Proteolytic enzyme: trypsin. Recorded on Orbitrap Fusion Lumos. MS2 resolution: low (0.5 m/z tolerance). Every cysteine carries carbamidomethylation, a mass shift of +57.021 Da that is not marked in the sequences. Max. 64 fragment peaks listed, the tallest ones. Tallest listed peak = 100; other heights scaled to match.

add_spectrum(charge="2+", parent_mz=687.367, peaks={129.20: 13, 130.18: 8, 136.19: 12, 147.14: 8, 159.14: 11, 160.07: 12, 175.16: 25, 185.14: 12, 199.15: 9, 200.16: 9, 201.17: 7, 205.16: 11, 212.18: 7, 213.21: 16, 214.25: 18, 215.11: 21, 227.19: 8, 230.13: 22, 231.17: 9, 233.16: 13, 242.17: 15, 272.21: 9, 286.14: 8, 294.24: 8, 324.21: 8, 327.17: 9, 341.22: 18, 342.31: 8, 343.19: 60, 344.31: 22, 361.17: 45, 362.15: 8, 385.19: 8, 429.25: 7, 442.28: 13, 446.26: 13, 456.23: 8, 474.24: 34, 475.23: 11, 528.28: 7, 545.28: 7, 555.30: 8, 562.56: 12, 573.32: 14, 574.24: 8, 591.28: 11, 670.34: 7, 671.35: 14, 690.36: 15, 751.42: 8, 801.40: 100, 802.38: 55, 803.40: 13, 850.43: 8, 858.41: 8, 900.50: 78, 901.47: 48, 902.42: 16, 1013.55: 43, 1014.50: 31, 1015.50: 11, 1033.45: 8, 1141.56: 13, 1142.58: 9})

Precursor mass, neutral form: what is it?
It is 1372.719 Da, since (m/z − 1.00728) × 2 gives that value.

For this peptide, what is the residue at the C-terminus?
R, that is, arginine.

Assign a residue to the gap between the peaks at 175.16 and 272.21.
The gap equals 97.05 and corresponds to proline (P), which has a residue mass of 97.05.

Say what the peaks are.
ion	m/z
y1	175.16
y2	272.21
y7	801.40
b6	670.34
y3-H2O	341.22
y9-NH3	1013.55
a5	545.28
b5-H2O or y5-H2O	555.30
b5 or y5	573.32
y8 or b8	902.42
y7 isotope	802.38
y9-NH3 isotope	1014.50

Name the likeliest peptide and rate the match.
MVIQTPMTLSPR
Certainty: almost certain, 99%
Runners-up: none close

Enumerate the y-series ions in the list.
y1, y2 and y7.

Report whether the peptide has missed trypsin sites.
None present.

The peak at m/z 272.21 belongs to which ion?
The peak at m/z 272.21 comes from y2, that is, the last 2 residues (PR), charge 1+.